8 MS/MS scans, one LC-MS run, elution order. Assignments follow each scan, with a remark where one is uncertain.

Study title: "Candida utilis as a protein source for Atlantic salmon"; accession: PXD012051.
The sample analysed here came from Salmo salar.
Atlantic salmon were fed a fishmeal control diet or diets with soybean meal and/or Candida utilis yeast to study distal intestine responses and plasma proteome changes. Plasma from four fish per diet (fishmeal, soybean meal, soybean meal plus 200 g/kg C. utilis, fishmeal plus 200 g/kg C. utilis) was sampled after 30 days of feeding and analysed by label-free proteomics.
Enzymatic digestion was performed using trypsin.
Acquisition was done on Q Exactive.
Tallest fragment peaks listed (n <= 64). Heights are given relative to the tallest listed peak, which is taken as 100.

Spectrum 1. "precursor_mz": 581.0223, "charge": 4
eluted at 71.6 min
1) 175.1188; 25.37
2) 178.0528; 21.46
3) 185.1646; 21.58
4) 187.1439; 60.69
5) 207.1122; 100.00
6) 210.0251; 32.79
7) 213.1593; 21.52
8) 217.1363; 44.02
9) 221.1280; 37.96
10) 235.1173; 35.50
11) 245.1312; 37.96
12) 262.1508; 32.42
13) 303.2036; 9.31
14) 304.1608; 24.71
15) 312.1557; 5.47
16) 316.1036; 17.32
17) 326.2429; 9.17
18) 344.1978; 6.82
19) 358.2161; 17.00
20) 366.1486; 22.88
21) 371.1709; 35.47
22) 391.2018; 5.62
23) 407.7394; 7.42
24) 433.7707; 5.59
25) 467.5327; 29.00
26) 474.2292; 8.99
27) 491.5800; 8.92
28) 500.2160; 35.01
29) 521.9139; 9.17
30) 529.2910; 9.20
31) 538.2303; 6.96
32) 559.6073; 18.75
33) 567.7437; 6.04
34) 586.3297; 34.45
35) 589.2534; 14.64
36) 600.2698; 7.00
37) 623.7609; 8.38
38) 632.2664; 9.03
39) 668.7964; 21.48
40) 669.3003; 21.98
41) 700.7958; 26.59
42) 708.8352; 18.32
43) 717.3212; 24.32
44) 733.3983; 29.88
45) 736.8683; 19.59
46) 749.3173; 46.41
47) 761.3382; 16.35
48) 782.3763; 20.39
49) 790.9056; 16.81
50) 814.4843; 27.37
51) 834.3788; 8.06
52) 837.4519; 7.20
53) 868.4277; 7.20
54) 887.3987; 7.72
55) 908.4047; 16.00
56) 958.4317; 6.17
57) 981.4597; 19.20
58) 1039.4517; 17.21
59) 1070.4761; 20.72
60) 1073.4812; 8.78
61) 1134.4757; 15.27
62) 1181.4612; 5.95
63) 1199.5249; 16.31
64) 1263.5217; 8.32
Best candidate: AYMLLVMPHEGSSLHDM[Oxidation]ESR picked at isotope +2 - 0.90
Identified fragments:
ion	m/z
y1	175.1188
y2	262.1508
y4	538.2303
y10	1134.4757
y10²⁺	567.7437
y11	1263.5217
y11²⁺	632.2664
y12²⁺	700.7958
y12³⁺	467.5327
y13²⁺	749.3173
b3	366.1486
b13²⁺	708.8352
y4-CH4SO	474.2292
y5-CH4SO	589.2534
y11-CH4SO	1199.5249
y11-CH4SO²⁺	600.2698
y12-CH4SO²⁺	668.7964
y13-CH4SO²⁺	717.3212
a2	207.1122
int. LLV	326.2429
int. LVM	344.1978
int. MLL	358.2161
y12-CH4SO²⁺ 13C	669.3003

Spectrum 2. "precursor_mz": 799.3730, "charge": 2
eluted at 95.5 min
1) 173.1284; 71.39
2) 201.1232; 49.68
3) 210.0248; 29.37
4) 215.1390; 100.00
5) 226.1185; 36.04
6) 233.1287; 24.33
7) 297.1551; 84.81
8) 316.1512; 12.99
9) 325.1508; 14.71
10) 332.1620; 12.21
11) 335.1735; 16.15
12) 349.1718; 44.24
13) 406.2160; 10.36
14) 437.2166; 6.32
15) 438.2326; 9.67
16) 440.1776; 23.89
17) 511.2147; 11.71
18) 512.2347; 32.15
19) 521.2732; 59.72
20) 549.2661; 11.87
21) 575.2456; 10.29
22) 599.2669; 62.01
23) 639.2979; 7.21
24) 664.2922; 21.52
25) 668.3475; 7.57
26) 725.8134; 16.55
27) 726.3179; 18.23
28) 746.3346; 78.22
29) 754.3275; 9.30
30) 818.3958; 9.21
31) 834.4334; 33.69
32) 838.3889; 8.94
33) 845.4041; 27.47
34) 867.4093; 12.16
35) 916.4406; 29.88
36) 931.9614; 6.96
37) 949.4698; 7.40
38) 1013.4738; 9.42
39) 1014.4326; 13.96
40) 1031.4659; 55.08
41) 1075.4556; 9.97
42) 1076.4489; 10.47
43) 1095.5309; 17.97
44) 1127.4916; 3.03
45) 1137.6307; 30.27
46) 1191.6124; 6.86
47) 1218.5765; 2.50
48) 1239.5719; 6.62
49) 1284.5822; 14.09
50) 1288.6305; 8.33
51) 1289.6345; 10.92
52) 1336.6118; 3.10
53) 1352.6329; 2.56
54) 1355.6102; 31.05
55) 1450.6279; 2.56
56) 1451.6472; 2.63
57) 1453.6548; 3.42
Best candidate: ELAN[Ammonia-loss]GVDAVFSYSDK - 0.70
Identified fragments:
ion	m/z
y3	349.1718
y4	512.2347
y5	599.2669
y6	746.3346
y7	845.4041
y8	916.4406
y9	1031.4659
y12	1284.5822
y13	1355.6102
b13	1336.6118
y9-NH3	1014.4326
b6-H2O	549.2661
b7-H2O	664.2922
a2	215.1390
int. AN[Ammonia-loss]GV	325.1508

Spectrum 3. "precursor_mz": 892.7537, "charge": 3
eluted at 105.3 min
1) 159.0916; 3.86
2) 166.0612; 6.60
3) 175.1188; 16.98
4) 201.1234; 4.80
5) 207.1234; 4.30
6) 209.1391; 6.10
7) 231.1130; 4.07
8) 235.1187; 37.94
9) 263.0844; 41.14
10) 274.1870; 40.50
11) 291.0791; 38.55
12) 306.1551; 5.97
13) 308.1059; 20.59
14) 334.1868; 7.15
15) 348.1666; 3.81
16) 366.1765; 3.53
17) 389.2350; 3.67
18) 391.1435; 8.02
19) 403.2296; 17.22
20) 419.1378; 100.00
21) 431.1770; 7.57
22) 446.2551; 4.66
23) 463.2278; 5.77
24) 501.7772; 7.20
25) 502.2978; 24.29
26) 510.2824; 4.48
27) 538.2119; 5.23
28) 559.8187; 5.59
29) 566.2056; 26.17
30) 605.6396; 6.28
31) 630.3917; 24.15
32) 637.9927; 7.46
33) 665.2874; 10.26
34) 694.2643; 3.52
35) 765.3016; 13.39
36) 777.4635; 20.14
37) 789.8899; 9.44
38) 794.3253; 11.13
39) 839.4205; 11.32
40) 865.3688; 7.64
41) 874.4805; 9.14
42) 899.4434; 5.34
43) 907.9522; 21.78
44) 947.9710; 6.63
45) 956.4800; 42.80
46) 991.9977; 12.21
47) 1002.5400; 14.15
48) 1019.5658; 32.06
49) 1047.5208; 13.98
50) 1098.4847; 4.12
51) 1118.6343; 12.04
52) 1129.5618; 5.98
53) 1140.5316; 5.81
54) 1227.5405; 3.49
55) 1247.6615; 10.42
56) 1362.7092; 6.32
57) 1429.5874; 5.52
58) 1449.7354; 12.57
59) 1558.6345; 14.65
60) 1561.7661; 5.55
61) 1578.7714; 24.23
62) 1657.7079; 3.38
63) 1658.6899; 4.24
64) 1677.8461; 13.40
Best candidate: C[Pyro-carbamidomethyl]FQFQAPHVESDEVQNFKVEVR - 0.75
Identified fragments:
ion	m/z
y1	175.1188
y2	274.1870
y3	403.2296
y4	502.2978
y5	630.3917
y6	777.4635
y6²⁺	389.2350
y7²⁺	446.2551
y8	1019.5658
y8²⁺	510.2824
y9	1118.6343
y9²⁺	559.8187
y10	1247.6615
y11	1362.7092
y12	1449.7354
y13	1578.7714
y13²⁺	789.8899
y14	1677.8461
y14²⁺	839.4205
y15²⁺	907.9522
y16²⁺	956.4800
y17²⁺	991.9977
y19²⁺	1129.5618
b2	291.0791
b3	419.1378
b4	566.2056
b5	694.2643
b6	765.3016
b9	1098.4847
b12	1429.5874
b13	1558.6345
b14	1657.7079
y7-NH3	874.4805
y8-NH3	1002.5400
y8-NH3²⁺	501.7772
y15-NH3²⁺	899.4434
y16-NH3²⁺	947.9710
y18-NH3²⁺	1047.5208
a2	263.0844
a3	391.1435
a4	538.2119
int. PH-CO	207.1234
int. PH	235.1187
int. APH	306.1551
int. PHV	334.1868
int. HVE-H2O	348.1666
int. HVE	366.1765
int. VESD	431.1770
int. PHVE	463.2278
int. PHVESD	665.2874

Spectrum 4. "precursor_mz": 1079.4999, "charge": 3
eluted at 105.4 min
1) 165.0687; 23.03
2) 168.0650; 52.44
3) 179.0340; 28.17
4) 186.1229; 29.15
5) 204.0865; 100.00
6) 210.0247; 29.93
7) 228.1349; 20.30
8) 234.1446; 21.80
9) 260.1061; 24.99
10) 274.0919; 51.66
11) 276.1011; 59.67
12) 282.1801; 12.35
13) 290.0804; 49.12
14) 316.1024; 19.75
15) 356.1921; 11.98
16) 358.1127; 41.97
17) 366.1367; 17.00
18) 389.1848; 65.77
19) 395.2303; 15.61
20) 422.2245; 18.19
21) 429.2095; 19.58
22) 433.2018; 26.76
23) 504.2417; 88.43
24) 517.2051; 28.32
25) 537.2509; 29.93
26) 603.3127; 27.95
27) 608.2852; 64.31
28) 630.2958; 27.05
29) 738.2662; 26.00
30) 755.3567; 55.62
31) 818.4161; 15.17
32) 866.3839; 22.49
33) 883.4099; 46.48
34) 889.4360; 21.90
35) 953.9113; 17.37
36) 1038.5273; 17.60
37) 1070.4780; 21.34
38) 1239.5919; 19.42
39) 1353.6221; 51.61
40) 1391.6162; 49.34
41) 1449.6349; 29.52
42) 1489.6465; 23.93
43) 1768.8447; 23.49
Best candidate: C[Carbamidomethyl]EINIQDDVMTVNVNVGEDAEASQVAGGKDG picked at isotope +2 - 0.75 / C[Carbamidomethyl]EINIQDDVMTVNVN[Deamidated]VGEDAEASQVAGGKDG picked at isotope +1 - 0.05
Either deamidation, or the instrument picked a heavier isotope.
Identified fragments, assuming the first:
ion	m/z
y5	433.2018
y6	504.2417
y7	603.3127
y9	818.4161
y10	889.4360
b2	290.0804
b4	517.2051
b5	630.2958

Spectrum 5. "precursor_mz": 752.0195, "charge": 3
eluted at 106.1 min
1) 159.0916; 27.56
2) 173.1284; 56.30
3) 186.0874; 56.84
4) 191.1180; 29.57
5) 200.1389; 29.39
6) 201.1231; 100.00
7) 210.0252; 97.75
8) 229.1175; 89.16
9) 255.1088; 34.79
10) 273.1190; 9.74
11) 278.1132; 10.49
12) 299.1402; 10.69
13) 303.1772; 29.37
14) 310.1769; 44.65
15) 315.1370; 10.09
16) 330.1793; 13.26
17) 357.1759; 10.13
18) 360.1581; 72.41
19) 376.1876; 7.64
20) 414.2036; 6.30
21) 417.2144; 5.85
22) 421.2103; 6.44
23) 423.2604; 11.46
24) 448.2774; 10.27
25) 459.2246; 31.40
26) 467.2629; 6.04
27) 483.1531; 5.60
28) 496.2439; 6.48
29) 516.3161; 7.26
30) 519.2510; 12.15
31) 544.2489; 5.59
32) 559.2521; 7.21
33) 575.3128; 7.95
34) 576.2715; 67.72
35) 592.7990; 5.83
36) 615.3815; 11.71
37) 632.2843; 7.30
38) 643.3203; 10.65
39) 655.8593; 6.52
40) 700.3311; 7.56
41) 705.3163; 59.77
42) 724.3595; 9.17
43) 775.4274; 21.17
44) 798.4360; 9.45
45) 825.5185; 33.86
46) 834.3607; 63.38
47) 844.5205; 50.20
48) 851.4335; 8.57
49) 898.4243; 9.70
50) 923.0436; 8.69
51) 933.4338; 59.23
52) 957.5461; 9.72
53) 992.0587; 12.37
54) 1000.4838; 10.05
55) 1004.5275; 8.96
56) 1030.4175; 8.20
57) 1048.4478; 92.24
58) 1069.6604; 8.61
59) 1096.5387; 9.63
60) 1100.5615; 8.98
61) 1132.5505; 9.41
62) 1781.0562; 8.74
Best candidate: DLMVVAGEYNIDVEEGSEQR picked at isotope +1 - 0.98
Identified fragments:
ion	m/z
y2	303.1772
y4	519.2510
y5	576.2715
y6	705.3163
y7	834.3607
y8	933.4338
y9	1048.4478
b2	229.1175
b3	360.1581
b4	459.2246
y3-H2O	414.2036
y5-NH3	559.2521
a2	201.1231
int. YN	278.1132
int. VAGE	357.1759

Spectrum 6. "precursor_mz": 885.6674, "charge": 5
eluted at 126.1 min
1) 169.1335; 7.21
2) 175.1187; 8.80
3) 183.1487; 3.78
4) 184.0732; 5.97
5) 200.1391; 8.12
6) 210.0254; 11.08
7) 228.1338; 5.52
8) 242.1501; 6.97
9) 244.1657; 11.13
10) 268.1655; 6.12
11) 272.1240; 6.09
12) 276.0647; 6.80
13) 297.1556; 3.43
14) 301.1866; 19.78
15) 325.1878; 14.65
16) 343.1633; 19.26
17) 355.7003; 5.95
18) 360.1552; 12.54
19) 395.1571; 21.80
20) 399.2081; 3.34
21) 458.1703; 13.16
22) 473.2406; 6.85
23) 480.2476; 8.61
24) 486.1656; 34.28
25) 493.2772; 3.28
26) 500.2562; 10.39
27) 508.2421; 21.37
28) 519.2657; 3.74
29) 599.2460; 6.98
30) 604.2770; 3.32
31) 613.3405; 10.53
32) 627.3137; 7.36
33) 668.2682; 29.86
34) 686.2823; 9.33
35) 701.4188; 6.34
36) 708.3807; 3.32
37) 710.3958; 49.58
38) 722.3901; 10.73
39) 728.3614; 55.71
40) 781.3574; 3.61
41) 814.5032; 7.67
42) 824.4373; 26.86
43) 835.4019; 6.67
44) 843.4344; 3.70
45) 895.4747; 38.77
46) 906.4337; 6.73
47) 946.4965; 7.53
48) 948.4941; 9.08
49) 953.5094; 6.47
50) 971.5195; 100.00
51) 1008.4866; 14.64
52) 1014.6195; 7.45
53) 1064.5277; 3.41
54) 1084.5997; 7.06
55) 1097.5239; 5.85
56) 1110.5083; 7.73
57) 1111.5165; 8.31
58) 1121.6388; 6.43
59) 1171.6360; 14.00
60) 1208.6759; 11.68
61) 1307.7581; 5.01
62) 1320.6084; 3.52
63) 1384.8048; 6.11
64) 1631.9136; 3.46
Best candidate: YYKPGLPFDIM[Oxidation]IQVGFQDGSPAHNVPVQVSLLANPITSHR picked at isotope +2 - 0.50 / YYKPGLP[Oxidation]FDIMIQVGFQDGSPAHNVPVQVSLLANPITSHR picked at isotope +2 - 0.15 / YYKP[Oxidation]GLPFDIMIQVGFQDGSPAHNVPVQVSLLANPITSHR picked at isotope +2 - 0.10 / YYKPGLPFDIM[Oxidation]IQVGFQDGSPAHN[Deamidated]VPVQVSLLANPITSHR picked at isotope +1 - 0.05
Identified fragments, assuming the first:
ion	m/z
y1	175.1187
y3	399.2081
y4	500.2562
y5	613.3405
y6	710.3958
y6²⁺	355.7003
y7	824.4373
y8	895.4747
y10	1121.6388
y11	1208.6759
y15	1631.9136
b6	722.3901
b8-H2O	948.4941
int. PGL	268.1655
int. PVQ	325.1878
int. PFD	360.1552
int. LPFD	473.2406
int. PAHNV	519.2657
int. PGLPFD	627.3137

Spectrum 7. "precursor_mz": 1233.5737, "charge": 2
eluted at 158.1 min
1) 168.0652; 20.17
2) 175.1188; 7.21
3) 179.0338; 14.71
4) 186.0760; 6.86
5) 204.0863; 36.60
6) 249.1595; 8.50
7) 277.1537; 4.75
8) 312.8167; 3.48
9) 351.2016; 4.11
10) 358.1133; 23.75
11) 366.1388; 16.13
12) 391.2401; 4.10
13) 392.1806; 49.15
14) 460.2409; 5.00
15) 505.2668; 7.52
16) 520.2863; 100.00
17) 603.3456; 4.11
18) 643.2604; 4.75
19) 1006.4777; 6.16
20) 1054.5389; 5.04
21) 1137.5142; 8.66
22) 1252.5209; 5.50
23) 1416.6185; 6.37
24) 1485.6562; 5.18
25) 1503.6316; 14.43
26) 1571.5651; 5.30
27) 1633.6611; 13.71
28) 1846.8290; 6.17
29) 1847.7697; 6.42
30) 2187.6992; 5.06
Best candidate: YLDLINVMSYDMGGAWDPFTR picked at isotope +2 - 0.80 / YLDLIN[Deamidated]VMSYDMGGAWDPFTR picked at isotope +1 - 0.10
Either deamidation, or the instrument picked a heavier isotope.
Identified fragments, assuming the first:
ion	m/z
y1	175.1188
y4	520.2863
y9	1006.4777
y10	1137.5142
y14	1633.6611
b2	277.1537
b3	392.1806
b4	505.2668
a2	249.1595

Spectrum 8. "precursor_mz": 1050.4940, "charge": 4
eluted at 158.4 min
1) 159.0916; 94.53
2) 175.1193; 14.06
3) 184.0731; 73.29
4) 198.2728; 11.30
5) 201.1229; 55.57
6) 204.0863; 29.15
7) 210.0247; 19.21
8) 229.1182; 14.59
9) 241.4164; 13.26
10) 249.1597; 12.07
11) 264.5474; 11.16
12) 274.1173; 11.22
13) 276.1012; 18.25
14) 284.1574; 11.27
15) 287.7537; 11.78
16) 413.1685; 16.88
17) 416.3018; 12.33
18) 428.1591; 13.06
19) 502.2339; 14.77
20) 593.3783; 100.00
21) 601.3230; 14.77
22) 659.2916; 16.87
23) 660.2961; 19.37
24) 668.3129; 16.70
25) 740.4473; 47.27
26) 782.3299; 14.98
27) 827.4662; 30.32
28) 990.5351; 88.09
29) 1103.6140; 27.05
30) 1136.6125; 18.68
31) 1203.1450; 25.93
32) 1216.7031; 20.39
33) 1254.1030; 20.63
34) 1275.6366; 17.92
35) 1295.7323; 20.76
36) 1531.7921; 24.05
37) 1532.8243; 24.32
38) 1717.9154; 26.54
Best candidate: DIWSGTPEGEFVSMGVYSSSN[Deamidated]SYSVAEDLIYSFPVHIK - 0.70 / DIWSGTPEGEFVSMGVYSSSNSYSVAEDLIYSFPVHIK picked at isotope +1 - 0.20
Either deamidation, or the instrument picked a heavier isotope.
Identified fragments, assuming the first:
ion	m/z
y5	593.3783
y6	740.4473
y7	827.4662
y8	990.5351
y9	1103.6140
y10	1216.7031
y13	1531.7921
y15	1717.9154
y22²⁺	1254.1030
b2	229.1182
b4	502.2339
b6	660.2961
a2	201.1229
int. WS	274.1173
int. SMG	276.1012
int. PEGE	413.1685
Imm-W	159.0916